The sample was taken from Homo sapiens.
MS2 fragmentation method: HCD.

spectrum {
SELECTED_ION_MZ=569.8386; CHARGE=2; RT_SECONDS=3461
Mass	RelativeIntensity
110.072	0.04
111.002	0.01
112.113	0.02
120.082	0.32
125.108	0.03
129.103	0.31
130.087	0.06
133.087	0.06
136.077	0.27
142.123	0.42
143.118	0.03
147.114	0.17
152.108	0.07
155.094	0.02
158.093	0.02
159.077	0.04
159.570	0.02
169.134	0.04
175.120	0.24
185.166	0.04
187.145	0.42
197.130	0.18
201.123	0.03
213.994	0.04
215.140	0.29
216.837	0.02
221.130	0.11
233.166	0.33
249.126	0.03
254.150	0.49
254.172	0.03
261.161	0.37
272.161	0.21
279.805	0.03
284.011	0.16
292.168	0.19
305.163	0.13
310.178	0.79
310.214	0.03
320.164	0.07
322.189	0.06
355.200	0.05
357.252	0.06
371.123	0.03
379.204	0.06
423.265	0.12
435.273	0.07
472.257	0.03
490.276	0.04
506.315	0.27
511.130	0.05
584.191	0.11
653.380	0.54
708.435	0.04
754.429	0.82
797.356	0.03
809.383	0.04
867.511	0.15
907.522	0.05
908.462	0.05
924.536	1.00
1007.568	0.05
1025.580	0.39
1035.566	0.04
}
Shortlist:
  ITGLTFAIFR: confident, 99%
Theoretical neutral mass: 1137.6546 Da
Mass error: +7.0 ppm
Protein: Izumo sperm-egg fusion protein 1 (IZUMO1, Q8IYV9)
Residues: 305-314
Protein's organism: Homo sapiens
Residues whose order the peaks leave open: none
Interpreted peaks: 120.082 [imm. F]; 158.093 [y(1)-NH3]; 159.077 [internal TG]; 175.120 [y(1)]; 187.145 [a(2)]; 197.130 [b(2)-H2O]; 215.140 [b(2)]; 221.130 [internal TF-CO]; 233.166 [internal IF-CO]; 249.126 [internal TF]; 254.150 [b(3)-H2O]; 261.161 [internal IF]; 272.161 [b(3)]; 305.163 [y(2)-NH3]; 320.164 [internal TFA]; 322.189 [y(2)]; 435.273 [y(3)]; 506.315 [y(4)]; 653.380 [y(5)]; 754.429 [y(6)]; 867.511 [y(7)]; 924.536 [y(8)]; 1007.568 [y(9)-H2O]; 1025.580 [y(9)]